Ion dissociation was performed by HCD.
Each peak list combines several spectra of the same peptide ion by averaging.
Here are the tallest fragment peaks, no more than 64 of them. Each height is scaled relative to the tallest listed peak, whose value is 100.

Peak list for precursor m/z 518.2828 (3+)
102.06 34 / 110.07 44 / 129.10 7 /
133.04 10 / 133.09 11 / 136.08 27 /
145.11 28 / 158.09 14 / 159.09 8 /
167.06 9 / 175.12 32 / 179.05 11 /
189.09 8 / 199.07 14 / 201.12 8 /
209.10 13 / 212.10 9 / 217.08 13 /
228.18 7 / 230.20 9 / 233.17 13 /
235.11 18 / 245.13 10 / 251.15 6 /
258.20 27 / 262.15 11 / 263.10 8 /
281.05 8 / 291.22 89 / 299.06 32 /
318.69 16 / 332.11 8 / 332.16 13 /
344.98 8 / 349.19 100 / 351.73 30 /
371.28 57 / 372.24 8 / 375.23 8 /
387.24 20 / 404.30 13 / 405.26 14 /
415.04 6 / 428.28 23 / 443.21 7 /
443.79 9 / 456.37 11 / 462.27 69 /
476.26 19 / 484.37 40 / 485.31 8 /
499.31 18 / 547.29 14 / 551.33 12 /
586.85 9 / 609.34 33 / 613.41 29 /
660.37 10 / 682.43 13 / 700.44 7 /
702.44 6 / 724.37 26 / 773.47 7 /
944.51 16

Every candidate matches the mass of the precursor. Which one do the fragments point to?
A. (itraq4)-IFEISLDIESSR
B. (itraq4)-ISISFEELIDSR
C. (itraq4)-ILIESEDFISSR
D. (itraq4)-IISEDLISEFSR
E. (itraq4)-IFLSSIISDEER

Answer: C, (itraq4)-ILIESEDFISSR. b and y ions matched in the spectrum: 5 for A, 4 for B, 12 for C, 4 for D and 3 for E.

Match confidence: firm
Assignments: imm E = 102.06, whole tag = 145.11, y1-NH3 = 158.09, y1 = 175.12, internal-ES-CO = 189.09, internal-ES-H2O = 199.07, internal-IS = 201.12, internal-ES = 217.08, a1 = 230.20, internal-DF-CO = 235.11, y2-NH3 = 245.13, b1 = 258.20, y2 = 262.15, internal-DF = 263.10, internal-SED = 332.11, y3-NH3 = 332.16, y3 = 349.19, b2 = 371.28, a3 = 456.37, y4 = 462.27, b3 = 484.37, y5 = 609.34, b4 = 613.41, b5-H2O = 682.43, b5 = 700.44, y6 = 724.37, b7 = 944.51